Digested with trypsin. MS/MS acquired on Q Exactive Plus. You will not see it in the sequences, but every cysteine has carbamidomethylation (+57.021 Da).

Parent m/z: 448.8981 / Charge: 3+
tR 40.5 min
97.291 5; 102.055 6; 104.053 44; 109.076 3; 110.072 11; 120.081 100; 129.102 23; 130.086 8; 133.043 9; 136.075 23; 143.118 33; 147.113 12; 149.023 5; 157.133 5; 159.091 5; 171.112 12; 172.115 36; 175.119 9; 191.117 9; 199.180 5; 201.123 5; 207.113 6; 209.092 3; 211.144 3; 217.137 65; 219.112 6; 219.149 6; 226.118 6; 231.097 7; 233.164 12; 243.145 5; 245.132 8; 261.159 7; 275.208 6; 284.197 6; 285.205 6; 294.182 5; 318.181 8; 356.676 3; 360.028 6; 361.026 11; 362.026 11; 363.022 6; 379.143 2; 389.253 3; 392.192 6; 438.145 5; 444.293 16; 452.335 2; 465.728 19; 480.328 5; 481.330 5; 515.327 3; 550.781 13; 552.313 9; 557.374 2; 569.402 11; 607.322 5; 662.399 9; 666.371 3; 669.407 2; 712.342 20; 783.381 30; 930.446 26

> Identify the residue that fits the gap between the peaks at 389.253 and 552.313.
Taking the difference yields 163.060, in agreement with tyrosine (Y), residue mass 163.063.

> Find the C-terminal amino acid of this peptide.
Lysine, symbol K.

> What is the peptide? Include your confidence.
MLGLFACYNKK
Probability: 99%

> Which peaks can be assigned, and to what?
120.08 is immonium F, 217.14 is a2+, 104.05 is immonium M, 143.12 is int LG-CO, 783.38 is y6+, 930.45 is y7+, 129.10 is y1-H2O+, 136.08 is immonium Y, 712.34 is y5+, 465.73 is y7++, 550.78 is y9++, 147.11 is y1+, 171.11 is int LG, 233.16 is int LF-CO, 191.12 is int FA-CO, 552.31 is y4+, 133.04 is immonium C(cam), 130.09 is y1-NH3+, 318.18 is int GLF, 245.13 is b2+, 261.16 is int LF, 219.11 is int FA, 275.21 is y2+, 284.20 is int LGL, 392.19 is y6++, 243.15 is int NK, 438.15 is int CYN, 607.32 is y10++, 356.68 is y5++, 389.25 is y3+, 379.14 is int FAC

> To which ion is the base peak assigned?
What appears at m/z 120.081 is immonium F, namely the immonium ion of phenylalanine.

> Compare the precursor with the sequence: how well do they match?
That is an error of -0.4 ppm, since the calculated m/z is 448.8983.